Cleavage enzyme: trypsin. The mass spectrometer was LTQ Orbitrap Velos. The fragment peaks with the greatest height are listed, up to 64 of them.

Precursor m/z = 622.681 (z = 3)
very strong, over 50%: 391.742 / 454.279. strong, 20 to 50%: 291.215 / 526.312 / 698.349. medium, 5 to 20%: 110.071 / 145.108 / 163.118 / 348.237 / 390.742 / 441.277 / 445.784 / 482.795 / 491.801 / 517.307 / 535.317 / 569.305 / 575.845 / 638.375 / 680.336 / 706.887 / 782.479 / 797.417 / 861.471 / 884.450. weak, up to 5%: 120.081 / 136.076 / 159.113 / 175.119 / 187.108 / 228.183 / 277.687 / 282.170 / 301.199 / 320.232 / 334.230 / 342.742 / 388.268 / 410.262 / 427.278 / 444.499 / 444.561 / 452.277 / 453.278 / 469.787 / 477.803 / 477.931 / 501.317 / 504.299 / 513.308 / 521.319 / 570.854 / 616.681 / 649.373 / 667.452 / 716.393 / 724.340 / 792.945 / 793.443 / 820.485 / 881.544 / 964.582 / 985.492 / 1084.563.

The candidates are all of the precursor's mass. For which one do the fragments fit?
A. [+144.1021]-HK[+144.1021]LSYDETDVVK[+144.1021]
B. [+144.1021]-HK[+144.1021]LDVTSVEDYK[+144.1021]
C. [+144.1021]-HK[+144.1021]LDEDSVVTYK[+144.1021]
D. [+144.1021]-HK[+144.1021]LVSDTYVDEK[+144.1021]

[+144.1021]-HK[+144.1021]LDVTSVEDYK[+144.1021], listed as B. The b and y ions that match come to 6 for A, 21 for B, 11 for C and 9 for D.

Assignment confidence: 0.99
Fragment annotation: 391.742 is b4^2, 454.279 is y2, 526.312 is b7-H2O^2, 291.215 is y1, 698.349 is y4, 569.305 is y3, 482.795 is b6-H2O^2, 441.277 is b5^2, 535.317 is b7^2, 575.845 is b8-H2O^2, 884.450 is y6, 782.479 is b4, 797.417 is y5, 491.801 is b6^2, 680.336 is y4-H2O, 110.071 is immonium H, 706.887 is b10^2, 159.113 is int. SV-CO, 136.076 is immonium Y, 881.544 is b5, 649.373 is b9^2, 985.492 is y7, 501.317 is int. K[+144.1021]LD, 334.230 is b3^2, 277.687 is b2^2, 793.443 is y11^2 isotope, 792.945 is y11^2, 1084.563 is y8, 616.681 is p-H2O^3, 964.582 is b6-H2O, 187.108 is int. SV, 282.170 is b1, 667.452 is b3